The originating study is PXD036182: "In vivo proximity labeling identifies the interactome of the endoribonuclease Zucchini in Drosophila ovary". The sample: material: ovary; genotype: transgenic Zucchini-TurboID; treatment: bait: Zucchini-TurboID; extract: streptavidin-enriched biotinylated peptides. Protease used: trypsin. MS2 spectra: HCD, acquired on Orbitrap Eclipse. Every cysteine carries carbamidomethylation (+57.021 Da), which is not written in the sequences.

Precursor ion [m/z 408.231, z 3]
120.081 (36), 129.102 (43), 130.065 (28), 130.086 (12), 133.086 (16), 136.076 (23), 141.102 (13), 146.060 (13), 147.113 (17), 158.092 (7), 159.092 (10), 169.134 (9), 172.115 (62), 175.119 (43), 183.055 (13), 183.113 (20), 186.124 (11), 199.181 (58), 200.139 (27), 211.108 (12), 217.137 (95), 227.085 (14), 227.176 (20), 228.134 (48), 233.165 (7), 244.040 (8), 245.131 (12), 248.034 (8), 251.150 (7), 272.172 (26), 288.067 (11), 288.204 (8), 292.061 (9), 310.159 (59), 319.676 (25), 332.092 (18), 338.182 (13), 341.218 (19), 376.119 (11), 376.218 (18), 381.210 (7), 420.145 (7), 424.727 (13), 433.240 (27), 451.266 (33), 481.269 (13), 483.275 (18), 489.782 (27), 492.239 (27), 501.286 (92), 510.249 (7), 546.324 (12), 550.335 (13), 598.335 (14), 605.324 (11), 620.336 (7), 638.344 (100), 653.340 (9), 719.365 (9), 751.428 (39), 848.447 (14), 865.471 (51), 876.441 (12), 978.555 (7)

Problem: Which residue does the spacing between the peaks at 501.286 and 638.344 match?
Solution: For a gap of 137.058, the match is histidine (H), with residue mass 137.059.

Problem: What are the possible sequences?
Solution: MLLNLHK(bio)K
Certainty: good

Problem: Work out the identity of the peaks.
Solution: y1-H2O (129.10) | y1-NH3 (130.09) | y1 (147.11) | a2 (217.14) | b2 (245.13) | y3²⁺ (319.68) | int. LLN (341.22) | y4²⁺ (376.22) | y5-NH3²⁺ (424.73) | y5²⁺ (433.24) | y6-NH3²⁺ (481.27) | y2-H2O (483.28) | y6²⁺ (489.78) | y2 (501.29) | y7²⁺ (546.32) | int. LHK(bio) (605.32) | y3-H2O (620.34) | y3 (638.34) | int. NLHK(bio) (719.37) | y4 (751.43) | y5-NH3 (848.45) | y5 (865.47) | y6 (978.56)

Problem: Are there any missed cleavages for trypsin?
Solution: Count: 0.

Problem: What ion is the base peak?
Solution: Identity of m/z 638.344: y3 - the last 3 residues (HKK), charge 1+.

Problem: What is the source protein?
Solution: 26S proteasome non-ATPase regulatory subunit 14 (Rpn11, Q9V3H2), residues 214 to 221.

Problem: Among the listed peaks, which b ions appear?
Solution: b2.